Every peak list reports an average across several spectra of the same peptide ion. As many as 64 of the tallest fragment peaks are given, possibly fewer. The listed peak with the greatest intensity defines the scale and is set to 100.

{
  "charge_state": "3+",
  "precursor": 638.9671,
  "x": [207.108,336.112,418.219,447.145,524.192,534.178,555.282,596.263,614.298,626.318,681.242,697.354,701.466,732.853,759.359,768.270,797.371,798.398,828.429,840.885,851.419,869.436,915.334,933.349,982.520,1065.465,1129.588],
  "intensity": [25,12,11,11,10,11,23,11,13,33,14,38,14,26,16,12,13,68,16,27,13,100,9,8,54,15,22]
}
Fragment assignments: 555.282 (y5); 626.318 (y6 +A); 697.354 (y7 +A); 798.398 (y8 +T); 869.436 (y9 +A); 982.520 (y10 +L); 1129.588 (y11 +F); 732.853 (y14²⁺ +N(deam)GY); 797.371 (y15²⁺ +E); 840.885 (y16²⁺ +S); 933.349 (b8); 851.419 (y9-H2O); 768.270 (b7-H2O); 915.334 (b8-H2O); 207.108 (a2); 336.112 (int(N(deam)GY))
Best hit: SFSEN(deam)GYFLATAAHDGVK
Confidence: near certain
PTMs: deamidation on N5; Theoretical neutral mass: 1913.8796 Da; Intensity explained: 77%; Bond coverage: 10 of 17

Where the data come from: The sample was taken from Zea mays. The method of fragmentation was CID.